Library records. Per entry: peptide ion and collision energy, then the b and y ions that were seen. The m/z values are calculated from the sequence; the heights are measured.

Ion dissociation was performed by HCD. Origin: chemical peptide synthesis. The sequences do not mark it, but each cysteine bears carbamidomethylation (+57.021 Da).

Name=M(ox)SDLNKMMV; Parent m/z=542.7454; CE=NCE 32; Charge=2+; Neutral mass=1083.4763
118.086 <70> = y1
235.075 <64> = b2
249.127 <70> = y2
350.102 <39> = b3
463.186 <29> = b4
508.262 <26> = y4
577.229 <27> = b5
622.305 <38> = y5
705.324 <34> = b6
735.389 <15> = y6
836.364 <100> = b7
850.416 <16> = y7
937.448 <16> = y8
967.405 <17> = b8
$$$$

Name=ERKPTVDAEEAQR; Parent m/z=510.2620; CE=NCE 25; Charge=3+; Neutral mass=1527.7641
175.119 <10> = y1
286.151 <5> = b2
303.178 <12> = y2
306.677 <2> = b5++
316.654 <3> = y5++
352.172 <6> = y6++
356.211 <21> = b6++
374.215 <37> = y3
409.686 <5> = y7++
413.725 <100> = b7++
449.243 <30> = b8++
459.220 <3> = y8++
503.257 <75> = y4
513.764 <32> = b9++
558.270 <4> = y10++
578.286 <23> = b10++
612.346 <6> = b5
613.804 <9> = b11++
622.318 <5> = y11++
632.300 <68> = y5
677.833 <7> = b12++
703.337 <79> = y6
711.415 <13> = b6
818.364 <80> = y7
826.442 <8> = b7
897.479 <3> = b8
917.432 <9> = y8
1018.480 <1> = y9
1026.521 <3> = b9
$$$$

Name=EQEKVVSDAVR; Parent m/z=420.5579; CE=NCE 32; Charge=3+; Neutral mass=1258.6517
175.119 <26> = y1
258.108 <2> = b2
274.187 <12> = y2
345.224 <59> = y3
437.261 <2> = y8++
460.251 <37> = y4
515.246 <2> = b4
547.283 <100> = y5
614.314 <5> = b5
646.352 <23> = y6
745.420 <11> = y7
$$$$

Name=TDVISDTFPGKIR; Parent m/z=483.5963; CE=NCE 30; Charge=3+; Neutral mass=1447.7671
175.119 <9> = y1
217.082 <50> = b2
285.690 <16> = y5++
288.203 <3> = y2
316.150 <21> = b3
359.224 <5> = y6++
409.748 <7> = y7++
429.234 <2> = b4
467.261 <7> = y8++
473.319 <9> = y4
510.777 <50> = y9++
567.319 <37> = y10++
570.372 <100> = y5
616.854 <16> = y11++
674.367 <7> = y12++
717.441 <16> = y6
818.488 <17> = y7
933.515 <16> = y8
1020.547 <47> = y9
1133.631 <3> = y10
$$$$

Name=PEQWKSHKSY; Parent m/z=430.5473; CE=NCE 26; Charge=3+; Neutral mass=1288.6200
182.081 <30> = y1
199.108 <41> = y3++
227.103 <48> = b2
269.113 <33> = y2
311.153 <26> = y5++
335.171 <7> = b5++
355.161 <41> = b3
375.201 <7> = y6++
378.687 <15> = b6++
397.208 <26> = y3
447.217 <30> = b7++
468.240 <15> = y7++
511.264 <67> = b8++
532.270 <41> = y8++
534.267 <15> = y4
554.780 <26> = b9++
596.791 <100> = y9++
621.299 <41> = y5
669.336 <7> = b5
749.394 <7> = y6
935.473 <7> = y7
$$$$

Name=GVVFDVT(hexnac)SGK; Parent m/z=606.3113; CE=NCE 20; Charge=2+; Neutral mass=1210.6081
157.097 <37> = b2
256.166 <77> = b3
291.166 <6> = y3
403.234 <12> = b4
478.732 <5> = y7++
518.261 <7> = b5
528.266 <15> = y8++
595.293 <11> = y4
617.329 <6> = b6
694.362 <13> = y5
809.389 <40> = y6
956.457 <100> = y7
1055.526 <24> = y8
$$$$